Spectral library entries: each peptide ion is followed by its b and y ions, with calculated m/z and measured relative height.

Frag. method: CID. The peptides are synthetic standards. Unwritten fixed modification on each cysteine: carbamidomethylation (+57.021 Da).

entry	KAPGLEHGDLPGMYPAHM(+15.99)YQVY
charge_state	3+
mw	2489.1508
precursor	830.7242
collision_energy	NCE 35
# MZ;Abund (%);assignment
1105.511;100;b20++
736.820;67;y12++
733.858;59;b14++
1155.046;39;b21++
1146.017;37;y20++
1024.456;24;y8
1041.482;24;b19++
1018.532;22;b10
652.327;17;b13++
1181.535;17;y21++
509.769;11;b10++
596.340;9;b6
793.363;9;y13++
453.227;7;b9++
586.807;7;b12++
782.385;7;b15++
886.433;7;b17++
905.448;7;b9
1097.490;7;y19++
1187.519;7;y9
281.150;4;y2
733.399;4;b7
817.903;4;b16++
927.403;4;y7
947.916;4;y16++
558.296;2;b11++
688.294;2;y11++
719.307;2;y5
790.421;2;b8
856.366;2;y6
1472.634;2;y12

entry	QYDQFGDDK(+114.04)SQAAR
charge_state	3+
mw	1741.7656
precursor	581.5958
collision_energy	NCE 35
# MZ;Abund (%);assignment
532.284;100;y5
604.786;72;y10++
445.252;69;y4
531.252;65;y9++
726.329;41;y12++
387.714;38;y6++
317.193;26;y3
502.741;14;y8++
246.156;13;y2
668.816;13;y11++
407.156;7;b3
969.358;6;b8
175.119;5;y1
807.861;5;y13++
266.646;4;y5++
774.422;4;y6
535.215;3;b4
606.252;3;b9++
292.129;2;b2
649.768;2;b10++
682.283;2;b5
713.797;2;b11++
739.305;2;b6
749.316;2;b12++
854.332;2;b7
889.449;2;y7
1004.476;2;y8
784.834;1;b13++
1061.497;1;y9

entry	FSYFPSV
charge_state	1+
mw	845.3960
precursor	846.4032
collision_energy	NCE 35
# MZ;Abund (%);assignment
302.171;100;y3
545.239;59;b4
398.171;31;b3
449.239;28;y4
729.324;16;b6
642.292;15;b5
612.303;9;y5
699.335;2;y6

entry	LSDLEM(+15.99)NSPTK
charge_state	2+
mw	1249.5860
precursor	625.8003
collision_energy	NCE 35
# MZ;Abund (%);assignment
822.366;100;y7
1050.477;59;y9
693.324;58;y6
345.213;54;y3
525.742;42;y9++
432.245;32;y4
316.150;31;b3
569.258;31;y10++
935.450;31;y8
906.387;23;b8
546.288;22;y5
558.277;18;b5
1137.509;17;y10
429.234;15;b4
819.355;13;b7
201.123;10;b2
1104.488;10;b10
705.312;8;b6
468.229;5;y8++
248.160;4;y2
411.687;4;y7++
1003.440;3;b9

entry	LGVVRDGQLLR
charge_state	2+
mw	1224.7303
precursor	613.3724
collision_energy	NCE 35
# MZ;Abund (%);assignment
556.830;100;y10++
586.367;12;y5
640.378;11;b6
528.320;4;y9++
478.785;3;y8++
525.351;3;b5
701.394;3;y6
938.542;3;b9
825.458;2;b8
956.564;2;y8
526.317;1;b10++
529.346;1;y4